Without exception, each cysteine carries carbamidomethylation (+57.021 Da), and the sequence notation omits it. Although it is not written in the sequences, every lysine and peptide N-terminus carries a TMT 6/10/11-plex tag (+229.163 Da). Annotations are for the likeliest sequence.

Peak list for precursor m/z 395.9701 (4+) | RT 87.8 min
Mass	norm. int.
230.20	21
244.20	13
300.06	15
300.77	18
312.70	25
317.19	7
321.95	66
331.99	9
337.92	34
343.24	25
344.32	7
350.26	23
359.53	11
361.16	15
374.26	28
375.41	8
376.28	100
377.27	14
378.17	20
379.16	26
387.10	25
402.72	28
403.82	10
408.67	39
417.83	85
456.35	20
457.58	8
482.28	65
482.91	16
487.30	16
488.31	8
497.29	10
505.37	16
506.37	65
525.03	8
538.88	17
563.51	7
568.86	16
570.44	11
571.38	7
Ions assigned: 376.28 = y1, 505.37 = y2, 374.26 = y4^2+, 506.37 = y6^2+, 563.51 = y7^2+, 343.24 = b1, 456.35 = b2, 570.44 = b3, 417.83 = b5^2+, 482.28 = b6^2+, 538.88 = b7^2+, 487.30 = y2-H2O, 408.67 = b5-H2O^2+, 377.27 = y1 M+1
Leading candidate: ILNPEEIEK plus a calcium ion in place of two protons (+37.947 Da), site not determined
Estimated confidence: 90%
Protein's organism: Homo sapiens
Observed mass: 1579.851 Da

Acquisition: This one is from Homo sapiens. The sample: fraction: 2. Proteolysis was carried out with trypsin. Data were collected with CID fragmentation on Orbitrap Fusion Lumos. MS2 resolution: low (0.5 m/z tolerance).